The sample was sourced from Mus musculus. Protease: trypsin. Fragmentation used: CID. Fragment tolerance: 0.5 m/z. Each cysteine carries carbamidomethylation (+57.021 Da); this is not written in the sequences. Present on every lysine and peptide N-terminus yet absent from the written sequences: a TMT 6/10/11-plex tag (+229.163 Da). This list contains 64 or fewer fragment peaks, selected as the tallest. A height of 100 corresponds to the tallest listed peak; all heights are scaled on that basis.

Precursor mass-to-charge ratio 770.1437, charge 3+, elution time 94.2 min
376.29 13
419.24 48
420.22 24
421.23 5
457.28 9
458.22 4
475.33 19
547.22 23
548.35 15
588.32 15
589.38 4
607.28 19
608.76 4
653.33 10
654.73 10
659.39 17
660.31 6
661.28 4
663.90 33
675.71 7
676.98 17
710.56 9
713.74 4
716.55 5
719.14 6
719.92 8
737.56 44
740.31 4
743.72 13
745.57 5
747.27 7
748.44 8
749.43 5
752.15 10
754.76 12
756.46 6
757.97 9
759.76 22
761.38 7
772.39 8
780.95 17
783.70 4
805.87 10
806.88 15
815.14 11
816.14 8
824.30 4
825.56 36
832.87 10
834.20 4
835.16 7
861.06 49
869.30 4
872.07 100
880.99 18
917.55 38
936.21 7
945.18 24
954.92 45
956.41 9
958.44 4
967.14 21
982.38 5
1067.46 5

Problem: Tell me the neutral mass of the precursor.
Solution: That works out to 2307.409 Da: (m/z − 1.00728) × 3.

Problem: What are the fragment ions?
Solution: 376.29 -> y1, 475.33 -> y2, 588.32 -> y3, 659.39 -> y4, 772.39 -> y5, 676.98 -> y11++, 956.41 -> b6, 825.56 -> b13++, 861.06 -> b14++, 917.55 -> b15++, 967.14 -> b16++, 457.28 -> y2-H2O, 710.56 -> b11-H2O++, 458.22 -> y2-H2O isotope, 589.38 -> y3 isotope, 660.31 -> y4 isotope

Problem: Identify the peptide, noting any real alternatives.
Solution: RPSSWLPPTVSVLALVK
Est. probability: 0.99

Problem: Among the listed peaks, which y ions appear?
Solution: y1, y2, y3, y4, y5 and y11.

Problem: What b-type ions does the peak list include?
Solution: b6, b13, b14, b15 and b16.